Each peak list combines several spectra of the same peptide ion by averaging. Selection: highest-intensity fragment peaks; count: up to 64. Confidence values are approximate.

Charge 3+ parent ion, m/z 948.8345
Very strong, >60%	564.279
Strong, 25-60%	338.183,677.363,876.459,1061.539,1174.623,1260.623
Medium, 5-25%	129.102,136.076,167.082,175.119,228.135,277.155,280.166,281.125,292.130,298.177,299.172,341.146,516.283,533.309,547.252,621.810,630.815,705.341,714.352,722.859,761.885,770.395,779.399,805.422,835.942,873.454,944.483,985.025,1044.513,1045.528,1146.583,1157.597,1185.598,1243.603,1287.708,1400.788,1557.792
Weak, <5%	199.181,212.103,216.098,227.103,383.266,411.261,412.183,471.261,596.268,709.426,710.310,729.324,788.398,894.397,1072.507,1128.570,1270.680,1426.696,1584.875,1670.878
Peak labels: y4 at 564.279, y9 at 1061.539, y7 at 876.459, y10 at 1174.623, y2 at 338.183, b11 at 1260.623, y5 at 677.363, y6 at 805.422, y11 at 1287.708, y1 at 175.119, b4 at 533.309, imm Y at 136.076, b14-18(2+) at 770.395, b13-17(2+) at 714.352, b18(2+) at 985.025, b9 at 1045.528, y4-17 at 547.252, b10 at 1146.583, int. PSL-18 at 280.166, b4-17 at 516.283, int. PQD at 341.146, int. PSL at 298.177, b8 at 944.483, b7 at 873.454, b14 at 1557.792, y9-17 at 1044.513, y10-17 at 1157.597, int. LY at 277.155, b14(2+) at 779.399, int. YQ at 292.130, int. LNA at 299.172, b15(2+) at 835.942, b11-17 at 1243.603, b13(2+) at 722.859, b11(2+) at 630.815, y12 at 1400.788, b11-18(2+) at 621.810, int. LN at 228.135, int. PE at 227.103, int. PQDA at 412.183, int. PSLI at 411.261, b15 at 1670.878, int. NP at 212.103, b10-18 at 1128.570, y14 at 1584.875, y6-17 at 788.398, int. TN at 216.098, b13-18 at 1426.696, y11-17 at 1270.680
Peptide call: KLYQPQDATTNPSLILNAAQIPEYR
ID confidence: near certain, 99%
Other contenders: none found
Theoretical neutral mass: 2843.4818 Da
Explained intensity: 89%
Bonds covered: 16 of 24
Taxon: Escherichia coli
Residues whose order the peaks leave open: K1-Q4, P5-D7, P12-S13, N17-A18, P22-E23

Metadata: The sample derives from Escherichia coli. Peptide fragmentation: HCD.